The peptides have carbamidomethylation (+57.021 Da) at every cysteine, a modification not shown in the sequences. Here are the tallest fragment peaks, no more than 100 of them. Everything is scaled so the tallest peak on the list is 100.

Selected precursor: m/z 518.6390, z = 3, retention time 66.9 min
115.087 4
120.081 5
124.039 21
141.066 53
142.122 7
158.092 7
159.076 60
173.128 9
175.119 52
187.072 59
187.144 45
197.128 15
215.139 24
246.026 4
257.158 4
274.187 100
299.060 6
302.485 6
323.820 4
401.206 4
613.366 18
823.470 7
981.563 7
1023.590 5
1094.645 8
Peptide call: GELTLTVARPIEVR
Est. probability: 90%
Modifications: none
Molecular formula: C68H120N20O21
Calculated mass: 1552.8937 Da
Mass error: +1.0 ppm
Explained intensity: 74%
Observed mass: 1552.895 Da
Order not shown by the fragments: G1-E2, L3-T4, L5-R9, P10-E12
Peak identities: [(158.092, "y1-NH3"), (159.076, "a2"), (175.119, "y1"), (187.072, "b2"), (187.144, "int. LT-CO"), (197.128, "int. LT-H2O"), (215.139, "int. LT"), (257.158, "y2-NH3"), (274.187, "y2"), (401.206, "b4"), (613.366, "y5"), (1023.590, "y9-NH3")]

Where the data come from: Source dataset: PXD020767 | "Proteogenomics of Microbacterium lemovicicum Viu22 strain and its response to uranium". Sample species: Microbacterium sp. LEw-1055. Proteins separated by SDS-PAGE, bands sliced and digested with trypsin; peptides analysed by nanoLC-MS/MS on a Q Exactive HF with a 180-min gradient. Sample conditions: strain: Viu22. The digesting enzyme was trypsin. Instrument = Q Exactive HF.